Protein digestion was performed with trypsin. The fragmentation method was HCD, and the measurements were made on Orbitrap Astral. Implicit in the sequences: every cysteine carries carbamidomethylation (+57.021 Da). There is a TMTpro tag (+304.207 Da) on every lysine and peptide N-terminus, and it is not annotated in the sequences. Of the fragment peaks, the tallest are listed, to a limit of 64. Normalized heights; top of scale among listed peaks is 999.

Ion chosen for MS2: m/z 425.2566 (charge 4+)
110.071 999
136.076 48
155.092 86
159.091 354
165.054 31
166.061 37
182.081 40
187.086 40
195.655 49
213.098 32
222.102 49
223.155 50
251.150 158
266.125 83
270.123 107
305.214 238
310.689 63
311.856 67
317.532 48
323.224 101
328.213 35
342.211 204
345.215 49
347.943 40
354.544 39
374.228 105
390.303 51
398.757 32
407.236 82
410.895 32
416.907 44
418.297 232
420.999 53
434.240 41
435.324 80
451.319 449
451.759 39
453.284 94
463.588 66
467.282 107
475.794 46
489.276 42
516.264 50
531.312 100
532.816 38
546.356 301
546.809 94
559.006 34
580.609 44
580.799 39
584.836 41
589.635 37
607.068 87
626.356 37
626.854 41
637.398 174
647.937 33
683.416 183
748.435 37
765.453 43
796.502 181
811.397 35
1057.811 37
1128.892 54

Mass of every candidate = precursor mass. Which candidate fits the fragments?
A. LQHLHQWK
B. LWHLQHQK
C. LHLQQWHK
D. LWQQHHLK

Option A: LQHLHQWK.

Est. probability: 0.99
Identified fragments:
y1	451.319
y2	637.398
y3	765.453
y4^2+	451.759
b1	418.297
b2	546.356
b3	683.416
b3^2+	342.211
b4	796.502
b4^2+	398.757
b5^2+	467.282
b5^3+	311.856
b6^2+	531.312
b6^3+	354.544
y2-NH3^2+	310.689
y3-NH3	748.435
a1	390.303
precursor-NH3^4+	420.999
internal HL-CO	223.155
internal HL	251.150
internal QH	266.125
internal QHLH	516.264
H immonium	110.071
W immonium	159.091
intact tag	305.214